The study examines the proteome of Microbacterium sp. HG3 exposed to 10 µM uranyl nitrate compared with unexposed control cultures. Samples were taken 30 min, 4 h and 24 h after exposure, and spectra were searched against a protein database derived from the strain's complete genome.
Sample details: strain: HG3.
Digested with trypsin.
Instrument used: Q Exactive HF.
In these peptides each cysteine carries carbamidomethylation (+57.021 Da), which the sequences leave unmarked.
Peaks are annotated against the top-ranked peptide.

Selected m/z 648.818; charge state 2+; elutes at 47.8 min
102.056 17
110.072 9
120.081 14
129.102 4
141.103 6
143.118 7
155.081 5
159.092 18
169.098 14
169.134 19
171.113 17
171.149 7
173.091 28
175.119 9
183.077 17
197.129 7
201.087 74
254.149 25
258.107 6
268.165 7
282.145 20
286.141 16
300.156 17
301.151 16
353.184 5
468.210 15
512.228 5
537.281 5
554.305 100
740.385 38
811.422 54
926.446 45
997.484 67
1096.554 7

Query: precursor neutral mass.
Using (m/z − 1.00728) × 2, the mass is 1295.621 Da.

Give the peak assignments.
102.056: a1; 143.118: int. AV-CO; 159.092: imm. W; 171.113: int. AV; 173.091: a2; 183.077: b2-H2O; 201.087: b2; 258.107: int. ADA; 282.145: b3-H2O; 286.141: int. VAD; 300.156: b3; 301.151: y3; 353.184: b4-H2O; 468.210: b5-H2O; 537.281: y5-NH3; 554.305: y5; 740.385: y6; 811.422: y7; 926.446: y8; 997.484: y9; 1096.554: y10

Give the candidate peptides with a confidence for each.
EAVADAWPRPNA
Certainty: 0.99